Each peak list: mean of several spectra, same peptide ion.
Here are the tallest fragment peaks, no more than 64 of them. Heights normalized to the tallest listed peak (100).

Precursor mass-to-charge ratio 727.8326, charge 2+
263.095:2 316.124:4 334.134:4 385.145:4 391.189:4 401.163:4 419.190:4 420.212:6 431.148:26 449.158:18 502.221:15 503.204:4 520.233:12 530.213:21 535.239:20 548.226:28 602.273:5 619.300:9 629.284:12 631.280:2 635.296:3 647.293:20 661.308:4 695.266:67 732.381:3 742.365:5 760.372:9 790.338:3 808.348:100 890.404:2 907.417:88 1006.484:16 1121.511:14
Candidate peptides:
* EGFDVVLC(+57.02)DTSGR, 0.99
PTMs: carbamidomethylation on C8; Cleavages seen: 7 of 12
Peaks accounted for:
808.35: y(7)+
907.42: y(8)+
695.27: y(6)+
548.23: b(5)+
431.15: b(4)-H2O+
530.21: b(5)-H2O+
647.29: b(6)+
535.24: y(5)+
449.16: b(4)+
1006.48: y(9)+
1121.51: y(10)+
520.23: a(5)+
629.28: b(6)-H2O+
760.37: b(7)+
619.30: a(6)+
420.21: y(4)+
742.37: b(7)-H2O+
419.19: int GFDV
334.13: b(3)+
316.12: b(3)-H2O+
732.38: a(7)+
790.34: y(7)-H2O+
263.10: int FD

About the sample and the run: The material is from Zea mays. Note that fragmentation was by CID.